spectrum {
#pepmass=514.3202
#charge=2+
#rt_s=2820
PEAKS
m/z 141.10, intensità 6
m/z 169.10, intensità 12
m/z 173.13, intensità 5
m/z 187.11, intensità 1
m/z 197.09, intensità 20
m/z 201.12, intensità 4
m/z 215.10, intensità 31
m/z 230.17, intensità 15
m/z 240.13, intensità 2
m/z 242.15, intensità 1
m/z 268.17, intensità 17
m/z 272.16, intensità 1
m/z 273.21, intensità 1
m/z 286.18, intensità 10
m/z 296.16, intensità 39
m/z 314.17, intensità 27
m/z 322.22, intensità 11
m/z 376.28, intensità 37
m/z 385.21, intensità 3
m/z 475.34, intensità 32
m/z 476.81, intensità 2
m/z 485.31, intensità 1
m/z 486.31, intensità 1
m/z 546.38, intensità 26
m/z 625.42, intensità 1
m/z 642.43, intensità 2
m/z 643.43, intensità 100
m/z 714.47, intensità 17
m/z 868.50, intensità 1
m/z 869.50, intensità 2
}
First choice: [+42.0106]-ATVAPAVK[+229.1629]
Certainty: 0.99
Not ruled out: none close
Modified residues: acetylation on the N-terminus and a TMT 6/10/11-plex tag on K8; Calculated mass: 1026.6276 Da; Precursor mass error: -1.7 ppm; Intensity explained: 97%; Backbone bonds with an ion: 6 of 7; Order not fixed by the main ion series: A1-T2
Identified fragments: 141.10 (int(AP-CO)); 169.10 (int(AP)); 173.13 (int(TV-CO)); 187.11 (a2); 197.09 (b2-H2O); 201.12 (int(TV)); 215.10 (b2); 230.17 (cleaved tag); 240.13 (int(APA)); 268.17 (int(VAP)); 272.16 (int(TVA)); 286.18 (a3); 296.16 (b3-H2O); 314.17 (b3); 322.22 (y4^2); 376.28 (y1); 385.21 (b4); 475.34 (y2); 546.38 (y3); 625.42 (y4-H2O); 643.43 (y4); 714.47 (y5)

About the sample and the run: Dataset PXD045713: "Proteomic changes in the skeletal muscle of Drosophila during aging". organism=Drosophila melanogaster. Thoraces (50 per sample) homogenised in 8 M urea, LysC/trypsin digestion, TMT 10-plex labelling, pooled, basic pH reverse-phase fractionation, acidic pH C18 nanoLC-MS/MS on Orbitrap Fusion, data-dependent HCD. Experimental condition: run type: fraction series; strain: w1118; material: thorax (skeletal muscle), male; mixed conditions: age 1 week and 8 weeks; fraction: 10. Proteins were subjected to digestion with trypsin. Note that the data were acquired on Orbitrap Fusion with HCD fragmentation.